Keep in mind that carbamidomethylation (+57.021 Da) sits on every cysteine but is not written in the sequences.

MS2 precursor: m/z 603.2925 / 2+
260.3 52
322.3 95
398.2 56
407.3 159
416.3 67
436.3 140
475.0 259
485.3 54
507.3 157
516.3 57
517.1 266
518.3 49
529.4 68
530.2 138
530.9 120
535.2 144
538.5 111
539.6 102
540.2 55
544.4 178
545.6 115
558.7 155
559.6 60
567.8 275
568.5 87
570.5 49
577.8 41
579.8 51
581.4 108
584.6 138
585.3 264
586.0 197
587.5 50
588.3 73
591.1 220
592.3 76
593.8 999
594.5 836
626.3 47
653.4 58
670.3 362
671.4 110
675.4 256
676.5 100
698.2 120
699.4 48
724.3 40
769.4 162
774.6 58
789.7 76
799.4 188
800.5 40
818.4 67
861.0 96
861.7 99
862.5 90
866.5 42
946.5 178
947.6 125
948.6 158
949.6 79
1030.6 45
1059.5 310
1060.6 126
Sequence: AGESWMHFIK
Estimated probability: 0.99
Could also be: -
Modifications: none; Chemical formula: C56H80N14O14S; Matched intensity: 38%; Protein match: Delta(24(24(1)))-sterol reductase ERG4 (ERG4, P25340); Location: 76-85; Protein's organism: Saccharomyces cerevisiae; Neutral mass: 1204.570 Da; Order not fixed by the main ion series: G2-E3, S4-W5
Marked peaks:
260.3 52 y2
322.3 95 ?
398.2 56 ?
407.3 159 y3
416.3 67 ?
436.3 140 ?
475.0 259 y7++
485.3 54 ?
507.3 157 ?
516.3 57 ?
517.1 266 ?
518.3 49 ?
529.4 68 ?
530.2 138 ?
530.9 120 ?
535.2 144 ?
538.5 111 ?
539.6 102 ?
540.2 55 ?
544.4 178 y4
545.6 115 ?
558.7 155 ?
559.6 60 ?
567.8 275 y9++
568.5 87 ?
570.5 49 ?
577.8 41 ?
579.8 51 ?
581.4 108 ?
584.6 138 ?
585.3 264 ?
586.0 197 ?
587.5 50 ?
588.3 73 ?
591.1 220 ?
592.3 76 ?
593.8 999 precursor-H2O++
594.5 836 ?
626.3 47 ?
653.4 58 ?
670.3 362 ?
671.4 110 ?
675.4 256 y5
676.5 100 y5 isotope
698.2 120 ?
699.4 48 ?
724.3 40 ?
769.4 162 ?
774.6 58 ?
789.7 76 ?
799.4 188 b7
800.5 40 b7 isotope
818.4 67 ?
861.0 96 ?
861.7 99 ?
862.5 90 ?
866.5 42 ?
946.5 178 b8
947.6 125 b8 isotope
948.6 158 y7
949.6 79 y7 isotope
1030.6 45 ?
1059.5 310 b9
1060.6 126 b9 isotope

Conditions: Source organism: Saccharomyces cerevisiae. Conditions of this sample: material: mother cells; treatment: alpha-factor synchronization; time: one cell cycle after G1 release; fraction: fraction 16. Enzyme used for proteolysis: trypsin. The instrument was LTQ Orbitrap. MS2 resolution: low (0.5 m/z tolerance).